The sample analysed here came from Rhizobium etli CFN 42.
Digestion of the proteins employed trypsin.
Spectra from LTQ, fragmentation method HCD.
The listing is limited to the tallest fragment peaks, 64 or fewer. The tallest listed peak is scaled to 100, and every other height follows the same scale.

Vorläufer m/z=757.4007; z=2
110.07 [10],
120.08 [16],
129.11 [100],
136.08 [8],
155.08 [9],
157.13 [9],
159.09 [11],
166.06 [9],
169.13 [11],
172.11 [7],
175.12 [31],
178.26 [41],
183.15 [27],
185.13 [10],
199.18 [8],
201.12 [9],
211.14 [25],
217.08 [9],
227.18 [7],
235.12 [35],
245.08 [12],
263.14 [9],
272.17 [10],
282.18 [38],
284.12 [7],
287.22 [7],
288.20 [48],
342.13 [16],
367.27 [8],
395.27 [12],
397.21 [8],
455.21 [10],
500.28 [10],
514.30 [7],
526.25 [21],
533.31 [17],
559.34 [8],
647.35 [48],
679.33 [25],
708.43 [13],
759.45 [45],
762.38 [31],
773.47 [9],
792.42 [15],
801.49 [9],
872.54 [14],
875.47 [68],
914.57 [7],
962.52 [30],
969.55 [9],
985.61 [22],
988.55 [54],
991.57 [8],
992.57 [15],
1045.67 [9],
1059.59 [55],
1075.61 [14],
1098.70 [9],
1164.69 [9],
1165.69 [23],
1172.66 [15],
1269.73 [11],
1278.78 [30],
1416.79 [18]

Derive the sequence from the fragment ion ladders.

The precursor at m/z 757.4007, charge 2+, has a neutral mass of 1512.787 Da.

For the y series, read from the C-terminus and start from water plus a proton (19.018):
y1 175.12: +156.10 = R
y2 288.20: +113.08 = L/I
y4 500.28: +212.08 = possibly D + P (order not shown)
y5 647.35: +147.07 = F
y6 762.38: +115.03 = D
y7 875.47: +113.09 = L/I
y8 988.55: +113.08 = L/I
y9 1059.59: +71.04 = A
y11 1269.73: +210.14 = possibly L/I + P (order not shown)
End of the y ladder to MH+: 244.06 = possibly D + E (order not shown)

Take a proton (1.007) as the start and read the b series from the N-terminus:
b2 245.08: +244.07 = possibly D + E, or M(+15.99) + P (order not shown)
b3 342.13: +97.05 = P
b4 455.21: +113.08 = L/I
b5 526.25: +71.04 = A

So far the sequence reads [244.07 Da]PLALLDF[212.08 Da]LR, with masses in place of the unread parts. Any L could be I.

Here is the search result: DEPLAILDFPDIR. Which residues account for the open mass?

- DE: calculated 244.070, observed 244.07
- PD: calculated 212.080, observed 212.08
Peptide mass: 1512.782 Da (calculated).

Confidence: 99%
Interpreted peaks: 120.08 -> Imm-F, 175.12 -> y1+, 217.08 -> a2+, 245.08 -> b2+, 282.18 -> internal-PLA, 288.20 -> y2+, 342.13 -> b3+, 395.27 -> internal-PLAI, 455.21 -> b4+, 500.28 -> y4+, 526.25 -> b5+, 647.35 -> y5+, 762.38 -> y6+, 875.47 -> y7+, 988.55 -> y8+, 1059.59 -> y9+, 1269.73 -> y11+